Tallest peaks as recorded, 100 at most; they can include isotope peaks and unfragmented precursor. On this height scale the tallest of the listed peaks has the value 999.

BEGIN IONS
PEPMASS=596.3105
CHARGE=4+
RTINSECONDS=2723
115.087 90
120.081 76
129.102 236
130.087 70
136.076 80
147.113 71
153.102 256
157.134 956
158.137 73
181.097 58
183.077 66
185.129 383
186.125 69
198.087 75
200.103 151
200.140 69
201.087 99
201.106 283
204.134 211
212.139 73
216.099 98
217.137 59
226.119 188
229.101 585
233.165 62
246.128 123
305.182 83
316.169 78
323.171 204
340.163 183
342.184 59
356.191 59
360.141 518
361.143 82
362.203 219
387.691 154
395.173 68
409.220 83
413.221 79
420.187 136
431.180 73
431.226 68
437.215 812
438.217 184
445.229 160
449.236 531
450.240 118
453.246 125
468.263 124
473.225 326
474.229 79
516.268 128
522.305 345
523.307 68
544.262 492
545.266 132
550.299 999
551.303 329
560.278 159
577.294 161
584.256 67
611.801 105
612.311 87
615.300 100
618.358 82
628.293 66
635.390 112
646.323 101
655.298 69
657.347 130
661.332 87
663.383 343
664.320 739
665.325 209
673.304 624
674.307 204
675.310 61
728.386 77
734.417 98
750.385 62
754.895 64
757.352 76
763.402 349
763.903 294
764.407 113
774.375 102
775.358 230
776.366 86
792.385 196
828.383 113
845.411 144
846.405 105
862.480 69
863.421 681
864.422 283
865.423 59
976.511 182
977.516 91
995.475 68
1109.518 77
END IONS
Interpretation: ALPMMLAEPPQNLIAQSQSGTGK - very strong
Elemental formula: C102H172N28O33S2 | Theoretical neutral mass: 2381.2083 Da | From protein: ATP-dependent RNA helicase DDX19A (DDX19A, Q9NUU7) | Neutral mass: 2381.213 Da
Ions assigned: {"129.102": "y1-H2O+", "130.087": "y1-NH3+", "147.113": "y1+", "157.134": "a2+", "158.137": "a2+ isotope", "183.077": "int(AE-H2O)", "185.129": "b2+", "186.125": "y2-H2O+", "198.087": "int(QS-H2O)", "200.103": "int(AQ)", "201.087": "int(AE)", "201.106": "int(PM-CO)", "204.134": "y2+", "216.099": "int(QS)", "226.119": "int(PQ)", "229.101": "int(PM)", "305.182": "y3+", "316.169": "int(MLA)", "323.171": "int(PPQ)", "340.163": "int(PQN)", "342.184": "int(LPM)", "356.191": "int(QNL)", "360.141": "int(PMM)", "361.143": "int(PMM) isotope", "362.203": "y4+", "387.691": "y8-H2O++", "413.221": "b4+", "431.226": "y5-H2O+", "437.215": "int(PPQN)", "438.217": "int(PPQN) isotope", "449.236": "y5+", "450.240": "y5+ isotope", "453.246": "int(PQNL)", "473.225": "int(LPMM)", "474.229": "int(LPMM) isotope", "516.268": "a5+", "544.262": "b5+", "545.266": "b5+ isotope", "550.299": "int(PPQNL)", "551.303": "int(PPQNL) isotope", "577.294": "y6+", "657.347": "b6+", "663.383": "int(PPQNLI)", "664.320": "y7+", "665.325": "y7+ isotope", "673.304": "int(PMMLAE)", "674.307": "int(PMMLAE) isotope", "675.310": "int(PMMLAE) 2nd isotope", "728.386": "b7+", "754.895": "y15-NH3++", "763.402": "y15++", "763.903": "y15++ isotope", "764.407": "y15++ 2nd isotope", "774.375": "y8-H2O+", "775.358": "y8-NH3+", "776.366": "y8-NH3+ isotope", "792.385": "y8+", "845.411": "y9-H2O+", "863.421": "y9+", "864.422": "y9+ isotope", "865.423": "y9+ 2nd isotope", "976.511": "y10+", "977.516": "y10+ isotope"}

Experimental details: This one is from Homo sapiens. Fragmentation technique: HCD.